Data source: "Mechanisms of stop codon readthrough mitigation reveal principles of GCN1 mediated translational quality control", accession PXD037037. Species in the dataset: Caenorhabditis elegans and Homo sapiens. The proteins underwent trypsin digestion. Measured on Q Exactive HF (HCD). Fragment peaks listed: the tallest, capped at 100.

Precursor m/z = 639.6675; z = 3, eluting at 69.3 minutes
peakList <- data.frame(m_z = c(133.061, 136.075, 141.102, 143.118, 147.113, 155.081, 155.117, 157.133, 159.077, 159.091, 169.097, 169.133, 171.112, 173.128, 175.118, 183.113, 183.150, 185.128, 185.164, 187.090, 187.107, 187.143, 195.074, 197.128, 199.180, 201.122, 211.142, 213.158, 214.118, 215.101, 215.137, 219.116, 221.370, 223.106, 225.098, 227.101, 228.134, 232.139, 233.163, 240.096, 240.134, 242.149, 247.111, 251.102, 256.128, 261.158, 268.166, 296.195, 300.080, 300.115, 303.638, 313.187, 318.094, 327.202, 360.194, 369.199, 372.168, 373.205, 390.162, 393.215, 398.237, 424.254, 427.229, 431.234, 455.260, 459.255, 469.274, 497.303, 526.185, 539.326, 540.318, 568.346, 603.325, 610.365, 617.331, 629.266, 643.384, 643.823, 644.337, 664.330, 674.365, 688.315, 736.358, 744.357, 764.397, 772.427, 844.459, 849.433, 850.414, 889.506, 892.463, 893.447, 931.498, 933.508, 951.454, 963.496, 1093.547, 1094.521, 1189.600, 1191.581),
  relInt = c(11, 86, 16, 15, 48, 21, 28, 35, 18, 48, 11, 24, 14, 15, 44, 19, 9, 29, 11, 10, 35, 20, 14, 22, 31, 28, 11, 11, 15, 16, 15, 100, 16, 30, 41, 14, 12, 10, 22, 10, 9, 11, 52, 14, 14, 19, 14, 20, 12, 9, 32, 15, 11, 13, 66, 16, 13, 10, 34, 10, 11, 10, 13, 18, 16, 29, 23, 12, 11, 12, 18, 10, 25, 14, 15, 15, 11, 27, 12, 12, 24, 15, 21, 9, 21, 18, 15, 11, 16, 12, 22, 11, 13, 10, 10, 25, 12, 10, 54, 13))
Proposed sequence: M(+15.99)VIITGPPEAQFK(+58.01)AQGR - leaning
Observed mass: 1915.981 Da
Interpreted peaks: 219.116 -> a2 | 360.194 -> b3 | 1189.600 -> y10 | 247.111 -> b2 | 175.118 -> y1 | 643.823 -> y11^2+ | 963.496 -> y8 | 892.463 -> y7 | 764.397 -> y6 | 296.195 -> b3-CH4SO | 183.113 -> b2-CH4SO | 431.234 -> y4 | 455.260 -> b4-H2O | 617.331 -> y5 | 256.128 -> TGP internal | 232.139 -> y2